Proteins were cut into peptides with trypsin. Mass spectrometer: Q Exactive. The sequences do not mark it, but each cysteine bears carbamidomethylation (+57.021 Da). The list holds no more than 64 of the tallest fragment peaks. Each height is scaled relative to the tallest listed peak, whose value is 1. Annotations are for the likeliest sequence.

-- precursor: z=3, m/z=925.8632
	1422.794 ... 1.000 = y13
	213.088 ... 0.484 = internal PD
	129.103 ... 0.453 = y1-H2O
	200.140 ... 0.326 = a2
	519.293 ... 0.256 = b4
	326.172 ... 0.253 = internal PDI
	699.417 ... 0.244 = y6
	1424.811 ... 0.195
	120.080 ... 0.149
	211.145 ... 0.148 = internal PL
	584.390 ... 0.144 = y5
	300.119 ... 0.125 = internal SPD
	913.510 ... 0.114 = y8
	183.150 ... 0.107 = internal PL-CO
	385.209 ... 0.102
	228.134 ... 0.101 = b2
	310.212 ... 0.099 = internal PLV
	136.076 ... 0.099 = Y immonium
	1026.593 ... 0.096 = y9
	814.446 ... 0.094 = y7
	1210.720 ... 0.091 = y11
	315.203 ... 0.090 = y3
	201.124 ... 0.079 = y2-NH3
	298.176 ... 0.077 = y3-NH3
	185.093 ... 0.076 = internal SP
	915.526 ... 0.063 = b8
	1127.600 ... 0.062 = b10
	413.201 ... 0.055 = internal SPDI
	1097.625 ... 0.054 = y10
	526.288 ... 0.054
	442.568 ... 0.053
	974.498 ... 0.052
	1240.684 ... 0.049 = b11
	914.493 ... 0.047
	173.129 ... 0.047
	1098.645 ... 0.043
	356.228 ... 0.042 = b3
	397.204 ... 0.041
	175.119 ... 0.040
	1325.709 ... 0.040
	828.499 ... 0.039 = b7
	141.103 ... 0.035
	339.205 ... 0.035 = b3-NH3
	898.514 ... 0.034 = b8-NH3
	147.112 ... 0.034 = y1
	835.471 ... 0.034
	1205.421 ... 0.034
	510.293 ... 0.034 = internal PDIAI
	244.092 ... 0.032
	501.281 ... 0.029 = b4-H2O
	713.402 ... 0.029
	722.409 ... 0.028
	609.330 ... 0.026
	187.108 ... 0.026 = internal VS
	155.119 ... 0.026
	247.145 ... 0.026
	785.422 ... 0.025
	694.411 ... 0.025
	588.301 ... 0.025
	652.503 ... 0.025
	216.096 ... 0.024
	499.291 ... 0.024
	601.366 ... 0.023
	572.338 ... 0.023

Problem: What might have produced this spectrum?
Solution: NIKYPLVSPDIIPDIAIVDDRIPAK 99%

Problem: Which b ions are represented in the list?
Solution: b2, b3, b4, b7, b8, b10 and b11.

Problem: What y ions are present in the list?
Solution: y1, y3, y5, y6, y7, y8, y9, y10, y11 and y13.

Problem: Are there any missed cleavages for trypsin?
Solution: 2, after K3 and R21.